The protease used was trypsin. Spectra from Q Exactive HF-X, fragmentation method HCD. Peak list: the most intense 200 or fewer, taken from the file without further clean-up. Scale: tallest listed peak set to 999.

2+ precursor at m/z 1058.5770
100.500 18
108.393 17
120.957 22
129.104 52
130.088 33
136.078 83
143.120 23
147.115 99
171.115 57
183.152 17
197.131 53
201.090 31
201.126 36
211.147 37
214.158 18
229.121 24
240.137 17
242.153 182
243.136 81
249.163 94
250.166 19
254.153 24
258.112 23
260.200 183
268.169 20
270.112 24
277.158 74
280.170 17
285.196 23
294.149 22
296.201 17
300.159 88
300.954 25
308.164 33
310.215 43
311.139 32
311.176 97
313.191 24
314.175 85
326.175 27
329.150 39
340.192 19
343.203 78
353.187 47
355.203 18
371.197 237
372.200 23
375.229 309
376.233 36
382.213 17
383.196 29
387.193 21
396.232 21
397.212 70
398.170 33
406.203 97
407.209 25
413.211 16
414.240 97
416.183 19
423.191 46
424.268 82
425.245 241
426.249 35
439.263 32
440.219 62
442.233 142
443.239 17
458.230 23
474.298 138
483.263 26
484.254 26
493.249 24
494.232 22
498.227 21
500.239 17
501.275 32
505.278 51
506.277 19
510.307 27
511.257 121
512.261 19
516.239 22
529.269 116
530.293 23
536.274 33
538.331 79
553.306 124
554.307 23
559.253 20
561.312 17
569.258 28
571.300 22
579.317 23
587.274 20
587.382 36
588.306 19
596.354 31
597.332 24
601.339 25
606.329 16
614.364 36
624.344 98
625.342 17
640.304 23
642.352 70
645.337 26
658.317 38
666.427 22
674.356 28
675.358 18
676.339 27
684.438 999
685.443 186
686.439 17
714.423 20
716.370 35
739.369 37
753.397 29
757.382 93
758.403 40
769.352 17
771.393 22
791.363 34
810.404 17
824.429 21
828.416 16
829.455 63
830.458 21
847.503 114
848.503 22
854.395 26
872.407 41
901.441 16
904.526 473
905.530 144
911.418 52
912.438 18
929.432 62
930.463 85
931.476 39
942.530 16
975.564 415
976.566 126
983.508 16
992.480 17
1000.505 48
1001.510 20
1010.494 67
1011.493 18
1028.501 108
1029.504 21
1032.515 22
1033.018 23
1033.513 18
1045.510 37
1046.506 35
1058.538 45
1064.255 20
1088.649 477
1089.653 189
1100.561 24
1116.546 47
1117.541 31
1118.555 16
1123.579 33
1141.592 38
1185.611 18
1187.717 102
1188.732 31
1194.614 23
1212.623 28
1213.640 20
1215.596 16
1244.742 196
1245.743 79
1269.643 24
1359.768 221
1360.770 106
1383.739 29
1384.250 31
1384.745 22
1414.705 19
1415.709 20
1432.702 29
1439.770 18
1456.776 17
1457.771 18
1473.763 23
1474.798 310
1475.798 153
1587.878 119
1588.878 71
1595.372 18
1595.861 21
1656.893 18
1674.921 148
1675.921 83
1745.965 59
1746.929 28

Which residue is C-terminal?
Residue: lysine (K).

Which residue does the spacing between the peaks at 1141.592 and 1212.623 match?
Between the peaks lies a gap of 71.031, matching alanine (A), for which the residue mass is 71.037.

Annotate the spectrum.
y1 +K 147.115
y2 +I 260.200
y3 +D 375.229
y4 +V 474.298
y5 +L 587.382
y6 +P 684.438
y7 +Y 847.503
y8 +G 904.526
y9 +A 975.564
y10 +L 1088.649
y11 +V 1187.717
y12 +G 1244.742
y13 +N(+0.98) 1359.768
y14 +D 1474.798
y15 +L 1587.878
y16 +S 1674.921
y17 +A 1745.965
b3 +AGL 242.153
b4 +E 371.197
b5 +A 442.233
b6 +S 529.269
b7 +L 642.352
b8 +D 757.382
b9 +N(+0.98) 872.407
b10 +G 929.432
b11 +V 1028.501
b12 +L 1141.592
b13 +A 1212.623
b14 +G 1269.643
b15 +Y 1432.702
y1-H2O 129.104
y1-NH3 130.088
y6-H2O 666.427
y12-NH3^2 614.364
y14-H2O 1456.776
y14-NH3 1457.771
y16-H2O 1656.893
y16-NH3^2 829.455
b4-H2O 353.187
b6-H2O 511.257
b7-H2O 624.344
b8-H2O 739.369
b9-H2O 854.395
b10-H2O 911.418
b11-H2O 1010.494
b12-H2O 1123.579
b13-H2O 1194.614
b15-H2O 1414.705
a3 214.158
a4 343.203
a5 414.240
a6 501.275
a10 901.441
a11 1000.505
internal GL-CO 143.120
internal GL 171.115
internal PL-CO 183.152
internal EA 201.090
internal SL 201.126
internal PL 211.147
internal LD 229.121
internal LE 243.136
internal GLE 300.159
internal PLV 310.215
internal LEA 314.175
internal ASLD 387.193
internal PLVD 425.245
internal PLVDI 538.331
immonium Y 136.078
b4 13C 372.200
y3 13C 376.233
internal PLVD 13C 426.249
b5 13C 443.239
b6-H2O 13C 512.261
b7-H2O 13C 625.342
y6 13C 685.443
y7 13C 848.503
y8 13C 905.530
y9 13C 976.566
a11 13C 1001.510
b11-H2O 13C 1011.493
b11 13C 1029.504
y10 13C 1089.653
y12 13C 1245.743
y13 13C 1360.770
b15-H2O 13C 1415.709
y14 13C 1475.798
y15 13C 1588.878
y16 13C 1675.921

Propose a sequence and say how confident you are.
- AGLEASLDN(+0.98)GVLAGYPLVDIK	99%